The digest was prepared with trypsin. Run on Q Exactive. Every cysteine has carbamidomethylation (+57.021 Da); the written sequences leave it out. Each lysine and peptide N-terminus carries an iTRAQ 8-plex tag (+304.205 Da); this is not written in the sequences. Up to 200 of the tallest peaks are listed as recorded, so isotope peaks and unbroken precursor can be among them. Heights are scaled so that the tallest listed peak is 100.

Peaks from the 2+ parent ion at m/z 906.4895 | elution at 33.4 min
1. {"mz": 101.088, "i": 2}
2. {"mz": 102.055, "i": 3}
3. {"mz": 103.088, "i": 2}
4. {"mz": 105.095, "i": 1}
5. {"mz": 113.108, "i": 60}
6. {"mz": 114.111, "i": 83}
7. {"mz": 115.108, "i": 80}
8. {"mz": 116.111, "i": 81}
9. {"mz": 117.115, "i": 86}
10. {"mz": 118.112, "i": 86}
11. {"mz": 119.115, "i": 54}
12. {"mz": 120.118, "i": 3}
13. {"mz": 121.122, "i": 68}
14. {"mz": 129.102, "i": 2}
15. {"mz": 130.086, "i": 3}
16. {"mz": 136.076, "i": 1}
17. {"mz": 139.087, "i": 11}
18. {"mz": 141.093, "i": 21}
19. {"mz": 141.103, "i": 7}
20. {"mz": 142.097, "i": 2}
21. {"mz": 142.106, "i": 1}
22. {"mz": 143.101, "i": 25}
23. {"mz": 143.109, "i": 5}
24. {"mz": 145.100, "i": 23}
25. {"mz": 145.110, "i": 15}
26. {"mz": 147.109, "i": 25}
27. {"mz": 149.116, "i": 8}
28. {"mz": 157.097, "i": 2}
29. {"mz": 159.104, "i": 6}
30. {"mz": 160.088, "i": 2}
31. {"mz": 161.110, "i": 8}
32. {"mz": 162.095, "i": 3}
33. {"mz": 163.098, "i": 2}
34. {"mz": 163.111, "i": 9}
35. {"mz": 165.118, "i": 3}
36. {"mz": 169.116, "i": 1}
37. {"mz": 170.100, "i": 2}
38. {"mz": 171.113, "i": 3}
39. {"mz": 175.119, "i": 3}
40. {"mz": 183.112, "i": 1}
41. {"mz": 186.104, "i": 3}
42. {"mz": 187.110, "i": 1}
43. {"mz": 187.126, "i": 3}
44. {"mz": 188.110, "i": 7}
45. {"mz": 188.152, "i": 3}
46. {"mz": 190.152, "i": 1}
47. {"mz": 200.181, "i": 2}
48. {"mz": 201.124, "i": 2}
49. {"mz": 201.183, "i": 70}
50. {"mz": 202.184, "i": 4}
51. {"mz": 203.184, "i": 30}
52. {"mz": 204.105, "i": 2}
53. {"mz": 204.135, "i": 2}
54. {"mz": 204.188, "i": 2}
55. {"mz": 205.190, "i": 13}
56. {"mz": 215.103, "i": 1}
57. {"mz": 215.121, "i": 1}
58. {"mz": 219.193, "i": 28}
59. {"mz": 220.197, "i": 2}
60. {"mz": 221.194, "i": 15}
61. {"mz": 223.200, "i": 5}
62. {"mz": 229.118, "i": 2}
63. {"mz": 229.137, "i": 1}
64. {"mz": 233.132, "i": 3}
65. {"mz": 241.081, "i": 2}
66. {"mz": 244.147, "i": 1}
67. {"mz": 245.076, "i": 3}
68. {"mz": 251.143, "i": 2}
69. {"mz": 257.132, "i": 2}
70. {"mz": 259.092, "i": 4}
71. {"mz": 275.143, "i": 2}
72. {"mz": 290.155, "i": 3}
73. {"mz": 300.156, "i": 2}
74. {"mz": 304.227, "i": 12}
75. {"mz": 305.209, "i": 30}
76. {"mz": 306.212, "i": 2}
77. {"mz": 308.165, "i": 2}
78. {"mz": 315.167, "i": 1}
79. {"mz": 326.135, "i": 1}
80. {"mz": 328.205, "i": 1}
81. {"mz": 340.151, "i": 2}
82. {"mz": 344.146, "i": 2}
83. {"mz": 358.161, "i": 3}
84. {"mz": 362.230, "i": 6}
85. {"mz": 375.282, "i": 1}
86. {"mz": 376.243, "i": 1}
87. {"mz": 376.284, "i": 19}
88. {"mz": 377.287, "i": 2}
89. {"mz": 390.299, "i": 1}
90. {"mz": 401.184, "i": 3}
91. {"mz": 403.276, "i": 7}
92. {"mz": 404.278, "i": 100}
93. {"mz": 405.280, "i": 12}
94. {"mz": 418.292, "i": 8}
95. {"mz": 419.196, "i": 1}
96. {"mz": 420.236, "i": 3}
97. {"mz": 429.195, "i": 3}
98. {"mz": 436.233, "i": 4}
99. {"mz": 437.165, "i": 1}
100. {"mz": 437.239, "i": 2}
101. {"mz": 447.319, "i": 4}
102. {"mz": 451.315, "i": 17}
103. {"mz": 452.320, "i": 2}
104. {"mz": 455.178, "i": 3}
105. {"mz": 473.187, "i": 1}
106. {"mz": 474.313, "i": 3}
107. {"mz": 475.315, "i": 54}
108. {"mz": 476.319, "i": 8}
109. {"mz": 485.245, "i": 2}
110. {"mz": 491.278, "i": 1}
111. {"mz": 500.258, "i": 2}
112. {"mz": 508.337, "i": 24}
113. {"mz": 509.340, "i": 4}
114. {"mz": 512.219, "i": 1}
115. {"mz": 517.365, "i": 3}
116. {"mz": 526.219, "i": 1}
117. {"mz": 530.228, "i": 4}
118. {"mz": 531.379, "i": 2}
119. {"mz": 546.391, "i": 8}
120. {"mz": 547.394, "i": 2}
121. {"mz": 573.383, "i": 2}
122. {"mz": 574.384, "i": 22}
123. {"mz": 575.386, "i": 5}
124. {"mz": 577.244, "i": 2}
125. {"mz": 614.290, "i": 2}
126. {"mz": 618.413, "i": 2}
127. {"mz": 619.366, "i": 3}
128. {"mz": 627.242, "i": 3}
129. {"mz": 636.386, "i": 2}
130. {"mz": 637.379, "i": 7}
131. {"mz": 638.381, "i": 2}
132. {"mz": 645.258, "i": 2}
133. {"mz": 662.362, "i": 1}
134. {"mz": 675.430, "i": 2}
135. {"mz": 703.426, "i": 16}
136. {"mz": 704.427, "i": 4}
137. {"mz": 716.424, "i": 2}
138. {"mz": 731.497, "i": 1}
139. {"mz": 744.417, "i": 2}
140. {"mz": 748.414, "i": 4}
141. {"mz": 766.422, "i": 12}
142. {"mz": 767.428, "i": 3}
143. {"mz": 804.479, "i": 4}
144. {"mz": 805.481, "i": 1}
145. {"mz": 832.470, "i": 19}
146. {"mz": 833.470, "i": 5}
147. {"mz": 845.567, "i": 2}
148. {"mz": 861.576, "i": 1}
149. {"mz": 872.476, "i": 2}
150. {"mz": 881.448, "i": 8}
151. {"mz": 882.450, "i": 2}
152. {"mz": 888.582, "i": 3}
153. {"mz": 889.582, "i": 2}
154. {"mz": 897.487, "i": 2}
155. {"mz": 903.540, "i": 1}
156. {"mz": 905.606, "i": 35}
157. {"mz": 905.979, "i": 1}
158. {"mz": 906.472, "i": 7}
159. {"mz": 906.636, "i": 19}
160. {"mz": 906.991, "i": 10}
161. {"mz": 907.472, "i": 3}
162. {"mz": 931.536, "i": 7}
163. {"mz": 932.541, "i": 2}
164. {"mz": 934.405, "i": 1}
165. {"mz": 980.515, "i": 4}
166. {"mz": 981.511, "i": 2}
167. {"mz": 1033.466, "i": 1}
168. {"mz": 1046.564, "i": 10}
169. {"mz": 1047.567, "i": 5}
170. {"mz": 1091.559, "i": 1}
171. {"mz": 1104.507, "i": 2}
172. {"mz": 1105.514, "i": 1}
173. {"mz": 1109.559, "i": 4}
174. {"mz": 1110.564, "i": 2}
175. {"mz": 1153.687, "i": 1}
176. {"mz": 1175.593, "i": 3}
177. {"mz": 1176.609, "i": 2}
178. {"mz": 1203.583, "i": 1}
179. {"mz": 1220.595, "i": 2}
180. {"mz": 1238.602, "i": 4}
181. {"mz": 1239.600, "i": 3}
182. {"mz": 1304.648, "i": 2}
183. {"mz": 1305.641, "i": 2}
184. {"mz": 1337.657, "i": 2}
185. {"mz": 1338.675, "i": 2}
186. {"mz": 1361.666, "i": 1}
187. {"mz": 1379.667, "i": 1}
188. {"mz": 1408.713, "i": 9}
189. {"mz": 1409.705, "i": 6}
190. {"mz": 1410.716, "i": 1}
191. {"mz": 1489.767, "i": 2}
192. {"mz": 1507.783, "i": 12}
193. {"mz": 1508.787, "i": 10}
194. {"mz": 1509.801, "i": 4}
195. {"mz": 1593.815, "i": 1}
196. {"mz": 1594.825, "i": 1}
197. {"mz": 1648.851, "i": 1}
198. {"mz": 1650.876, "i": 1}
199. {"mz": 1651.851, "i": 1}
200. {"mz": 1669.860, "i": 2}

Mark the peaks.
mz,ion
404.278,b1
117.115,reporter
118.112,reporter
114.111,reporter
116.111,reporter
115.108,reporter
121.122,reporter
113.108,reporter
475.315,b2
119.115,reporter
305.209,cleaved tag
508.337,y2
574.384,b3
832.470,b5
376.284,a1
451.315,y1
703.426,b4
766.422,y4
405.280,b1 13C
1046.564,b7
1408.713,y10
546.391,a3
476.319,b2 13C
881.448,y5
931.536,b6
637.379,y3
1409.705,y10 13C
575.386,b3 13C
833.470,b5 13C
1047.567,b7 13C
1238.602,y8
447.319,a2
980.515,y6
748.414,y4-H2O
509.340,y2 13C
1109.559,y7
704.427,b4 13C
259.092,int. EE
804.479,a5
429.195,int. AVEE
120.118,reporter
245.076,int. DE
619.366,y3-H2O
1239.600,y8 13C
358.161,int. VEE
102.055,E immonium
767.428,y4 13C
171.113,int. AV
675.430,a4
1337.657,y9
932.541,b6 13C
1220.595,y8-H2O
1304.648,b9
229.118,int. VE
377.287,a1 13C
306.212,cleaved tag 13C
340.151,int. VEE-H2O
882.450,y5 13C
300.156,int. AVE
638.381,y3 13C
981.511,y6 13C
1305.641,b9 13C
452.320,y1 13C
241.081,int. EE-H2O
897.487,prec-H2O++
547.394,a3 13C
344.146,int. EVD
1110.564,y7 13C
201.124,int. VE-CO
326.135,int. EVD-H2O
473.187,int. EEVD
1410.716,y10 13C2
805.481,a5 13C
215.103,int. VD
903.540,a6
1361.666,b10

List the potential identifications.
VAVEEVDEEGK (0.99)

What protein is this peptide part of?
Prelamin-A/C (LMNA, P02545), residues 440 to 450.